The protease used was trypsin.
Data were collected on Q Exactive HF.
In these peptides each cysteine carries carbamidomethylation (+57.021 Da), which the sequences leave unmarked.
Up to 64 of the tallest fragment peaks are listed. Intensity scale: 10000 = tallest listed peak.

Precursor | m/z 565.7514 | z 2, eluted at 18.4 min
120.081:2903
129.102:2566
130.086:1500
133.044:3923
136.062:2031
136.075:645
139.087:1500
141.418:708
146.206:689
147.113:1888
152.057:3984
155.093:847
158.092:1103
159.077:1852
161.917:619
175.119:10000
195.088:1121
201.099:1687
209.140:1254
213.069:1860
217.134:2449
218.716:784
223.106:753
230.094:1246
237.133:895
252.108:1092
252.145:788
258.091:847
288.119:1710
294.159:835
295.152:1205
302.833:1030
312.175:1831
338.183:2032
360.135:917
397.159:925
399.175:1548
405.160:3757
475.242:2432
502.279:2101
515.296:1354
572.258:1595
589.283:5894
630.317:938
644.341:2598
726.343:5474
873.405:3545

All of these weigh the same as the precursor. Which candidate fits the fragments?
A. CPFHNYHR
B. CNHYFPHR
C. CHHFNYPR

Candidate A.

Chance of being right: 0.99
Peak labels: [(175.119, "y1"), (589.283, "y4"), (726.343, "y5"), (133.044, "a1"), (405.160, "b3"), (873.405, "y6"), (120.081, "imm(F)"), (475.242, "y3"), (312.175, "y2"), (572.258, "y4-17"), (399.175, "int(FHN)"), (230.094, "a2"), (295.152, "y2-17"), (158.092, "y1-17"), (252.108, "int(HN)"), (258.091, "b2"), (136.075, "imm(Y)")]